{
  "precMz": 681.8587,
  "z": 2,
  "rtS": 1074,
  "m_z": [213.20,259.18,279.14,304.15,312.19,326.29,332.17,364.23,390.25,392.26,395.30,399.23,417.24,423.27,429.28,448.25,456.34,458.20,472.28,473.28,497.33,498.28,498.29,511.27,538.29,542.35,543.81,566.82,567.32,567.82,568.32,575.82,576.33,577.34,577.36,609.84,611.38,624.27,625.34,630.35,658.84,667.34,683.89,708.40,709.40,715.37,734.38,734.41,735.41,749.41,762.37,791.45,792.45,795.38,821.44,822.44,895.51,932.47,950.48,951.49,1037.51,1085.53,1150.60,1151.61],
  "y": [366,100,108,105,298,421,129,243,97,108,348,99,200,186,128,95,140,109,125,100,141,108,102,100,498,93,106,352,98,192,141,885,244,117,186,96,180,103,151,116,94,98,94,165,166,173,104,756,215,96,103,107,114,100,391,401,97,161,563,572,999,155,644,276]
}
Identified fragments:
b2	213.20
y2-NH3	259.18
b3	326.29
b4-H2O	395.30
y3	423.27
y4	538.29
b5	542.35
y10++	575.82
b6-H2O	611.38
y11++	625.34
b7-H2O	708.40
y6	734.41
y6 13C	735.41
y7	821.44
y8-H2O	932.47
y8	950.48
y9	1037.51
y10	1150.60
y10 13C	1151.61
Top hit: LVLSESPVDFEK - firm
Mods: none
Molecular formula: C62H99N13O21
Calculated monoisotopic mass: 1361.7078 Da
Precursor error: -3.7 ppm
Intensity explained: 52%
Backbone bonds with an ion: 8 of 11
From protein: Mediator of RNA polymerase II transcription subunit 16 (SIN4, P32259)
Location: 779-790
Taxon: Saccharomyces cerevisiae
Neutral mass: 1361.703 Da
Order taken from the database: P7-V8, F10-K12

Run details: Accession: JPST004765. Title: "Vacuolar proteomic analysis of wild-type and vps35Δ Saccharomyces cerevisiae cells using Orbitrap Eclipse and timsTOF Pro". Origin (species): Saccharomyces cerevisiae. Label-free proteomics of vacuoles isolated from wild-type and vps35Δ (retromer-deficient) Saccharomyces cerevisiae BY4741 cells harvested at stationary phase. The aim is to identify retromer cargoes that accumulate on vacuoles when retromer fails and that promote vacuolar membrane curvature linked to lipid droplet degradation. Experimental condition: strain: BY4741; material: isolated vacuoles; genotype: vps35 deletion; time: stationary phase. The proteins were cleaved with trypsin. Fragment tolerance: 0.5 m/z.